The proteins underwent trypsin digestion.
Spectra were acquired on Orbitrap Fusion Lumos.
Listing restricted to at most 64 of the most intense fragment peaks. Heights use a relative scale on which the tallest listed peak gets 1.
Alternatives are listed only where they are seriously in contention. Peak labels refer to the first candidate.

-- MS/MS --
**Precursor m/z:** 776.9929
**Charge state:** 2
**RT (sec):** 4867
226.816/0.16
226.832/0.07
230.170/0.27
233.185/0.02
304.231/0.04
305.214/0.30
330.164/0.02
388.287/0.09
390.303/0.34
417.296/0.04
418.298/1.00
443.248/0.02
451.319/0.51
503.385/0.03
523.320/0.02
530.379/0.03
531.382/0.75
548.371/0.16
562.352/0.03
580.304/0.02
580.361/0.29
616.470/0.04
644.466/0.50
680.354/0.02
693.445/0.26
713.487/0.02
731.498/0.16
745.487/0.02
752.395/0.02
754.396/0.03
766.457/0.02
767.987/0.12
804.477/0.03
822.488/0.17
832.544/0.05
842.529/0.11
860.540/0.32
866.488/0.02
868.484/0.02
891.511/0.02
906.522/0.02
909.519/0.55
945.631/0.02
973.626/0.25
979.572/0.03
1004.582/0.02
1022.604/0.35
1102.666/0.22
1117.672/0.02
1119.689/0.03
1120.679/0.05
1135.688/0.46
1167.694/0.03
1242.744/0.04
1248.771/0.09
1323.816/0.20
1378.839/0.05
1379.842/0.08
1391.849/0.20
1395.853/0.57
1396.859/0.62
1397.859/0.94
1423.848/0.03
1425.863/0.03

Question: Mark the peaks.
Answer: 451.319 (y1), 580.361 (y2), 693.445 (y3), 822.488 (y4), 909.519 (y5), 1022.604 (y6), 1135.688 (y7), 418.298 (b1), 531.382 (b2), 644.466 (b3), 731.498 (b4), 860.540 (b5), 973.626 (b6), 1102.666 (b7), 562.352 (y2-18), 804.477 (y4-18), 891.511 (y5-18), 1117.672 (y7-18), 713.487 (b4-18), 842.529 (b5-18), 390.303 (a1), 503.385 (a2), 616.470 (a3), 832.544 (a5), 945.631 (a6), 767.987 (precursor-18(2+)), 330.164 (internal ISE), 443.248 (internal IISE), 305.214 (tag ion)

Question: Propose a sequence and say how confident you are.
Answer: (tmtpro)-IIISELEK(tmtpro)
Est. probability: 99%

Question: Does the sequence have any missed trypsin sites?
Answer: The peptide contains none.

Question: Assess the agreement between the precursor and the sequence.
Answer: Taking 776.9939 as the calculated m/z, the error equals -1.3 ppm.

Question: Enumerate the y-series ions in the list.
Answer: y1, y2, y3, y4, y5, y6 and y7.

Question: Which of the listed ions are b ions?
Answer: b1, b2, b3, b4, b5, b6 and b7.